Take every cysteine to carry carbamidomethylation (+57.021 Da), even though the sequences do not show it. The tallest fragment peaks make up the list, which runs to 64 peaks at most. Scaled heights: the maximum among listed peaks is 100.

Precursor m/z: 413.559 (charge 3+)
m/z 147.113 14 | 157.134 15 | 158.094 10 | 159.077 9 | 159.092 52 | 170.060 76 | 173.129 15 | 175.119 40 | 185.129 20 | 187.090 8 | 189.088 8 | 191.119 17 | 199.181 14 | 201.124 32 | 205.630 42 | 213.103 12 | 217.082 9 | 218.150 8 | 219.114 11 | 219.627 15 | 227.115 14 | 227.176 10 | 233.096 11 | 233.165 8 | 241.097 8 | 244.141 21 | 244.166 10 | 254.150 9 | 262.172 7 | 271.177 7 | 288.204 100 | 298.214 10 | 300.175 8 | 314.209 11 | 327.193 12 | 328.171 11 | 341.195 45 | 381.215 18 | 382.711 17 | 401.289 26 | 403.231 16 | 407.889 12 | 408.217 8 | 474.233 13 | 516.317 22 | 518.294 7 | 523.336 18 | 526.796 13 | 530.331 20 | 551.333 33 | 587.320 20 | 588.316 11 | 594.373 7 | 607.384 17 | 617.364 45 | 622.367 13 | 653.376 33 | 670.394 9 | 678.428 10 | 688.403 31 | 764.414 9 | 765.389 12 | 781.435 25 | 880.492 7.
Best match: WATVQHLDLR
How sure: 99%
Also possible: n/a
PTMs: none; Formula: C56H87N17O15; Explained intensity: 31%; Bonds covered: 7 of 9; Stretches of unproven order: A2-V4
Assigned peaks:
y2 288.204
imm(W) 159.092
y1 175.119
y5 653.376
y6 781.435
y4 516.317
y6-NH3 2+ 382.711
y3 403.231
y9 2+ 526.796
p-NH3 3+ 407.889
y5 2+ 327.193
y1-NH3 158.094
y6-NH3 764.414
y2-NH3 271.177

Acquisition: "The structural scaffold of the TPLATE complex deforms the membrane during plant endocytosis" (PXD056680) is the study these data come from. The sample under study is from Arabidopsis thaliana. Proteins were cut into peptides with trypsin.